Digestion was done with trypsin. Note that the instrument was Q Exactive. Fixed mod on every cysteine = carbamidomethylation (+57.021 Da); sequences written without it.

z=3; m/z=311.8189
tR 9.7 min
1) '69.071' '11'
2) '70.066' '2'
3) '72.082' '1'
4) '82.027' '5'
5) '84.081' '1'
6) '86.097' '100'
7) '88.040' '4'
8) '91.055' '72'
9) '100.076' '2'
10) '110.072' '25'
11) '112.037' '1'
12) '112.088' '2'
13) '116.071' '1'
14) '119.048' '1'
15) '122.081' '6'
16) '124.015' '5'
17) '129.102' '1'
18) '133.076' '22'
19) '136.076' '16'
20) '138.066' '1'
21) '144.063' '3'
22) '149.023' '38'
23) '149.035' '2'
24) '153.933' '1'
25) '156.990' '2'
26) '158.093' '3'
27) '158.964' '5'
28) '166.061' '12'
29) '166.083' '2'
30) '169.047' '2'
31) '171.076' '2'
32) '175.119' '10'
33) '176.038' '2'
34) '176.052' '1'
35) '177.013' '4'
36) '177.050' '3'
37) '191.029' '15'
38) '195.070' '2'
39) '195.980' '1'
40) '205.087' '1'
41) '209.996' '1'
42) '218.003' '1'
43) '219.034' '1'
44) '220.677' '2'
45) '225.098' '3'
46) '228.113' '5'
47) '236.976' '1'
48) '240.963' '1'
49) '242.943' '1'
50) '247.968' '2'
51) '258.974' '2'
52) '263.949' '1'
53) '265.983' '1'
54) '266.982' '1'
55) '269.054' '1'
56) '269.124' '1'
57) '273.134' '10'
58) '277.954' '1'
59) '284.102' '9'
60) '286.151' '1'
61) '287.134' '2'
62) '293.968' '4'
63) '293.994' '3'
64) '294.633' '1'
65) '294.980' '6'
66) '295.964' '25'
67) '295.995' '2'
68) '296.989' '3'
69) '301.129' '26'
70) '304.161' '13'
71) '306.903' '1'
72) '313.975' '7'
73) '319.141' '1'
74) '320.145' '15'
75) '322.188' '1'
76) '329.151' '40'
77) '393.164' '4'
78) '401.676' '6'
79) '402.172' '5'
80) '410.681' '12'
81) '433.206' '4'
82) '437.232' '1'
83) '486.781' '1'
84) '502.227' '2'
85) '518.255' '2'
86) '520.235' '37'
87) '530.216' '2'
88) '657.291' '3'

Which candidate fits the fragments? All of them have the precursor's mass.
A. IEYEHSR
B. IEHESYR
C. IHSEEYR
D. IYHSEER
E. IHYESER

D: IYHSEER.

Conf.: almost certain, 99%
Marked peaks:
86.10  imm(L/I)
329.15  y5²⁺
520.24  y4
301.13  int. YH
110.07  imm(H)
136.08  imm(Y)
320.15  y5-H2O²⁺
304.16  y2
410.68  y6²⁺
175.12  y1
273.13  int. YH-CO
401.68  y6-H2O²⁺
402.17  y6-NH3²⁺
433.21  y3
657.29  y5
158.09  y1-NH3
225.10  int. HS
502.23  y4-H2O
112.09  imm(R-NH3)
287.13  y2-NH3
286.15  y2-H2O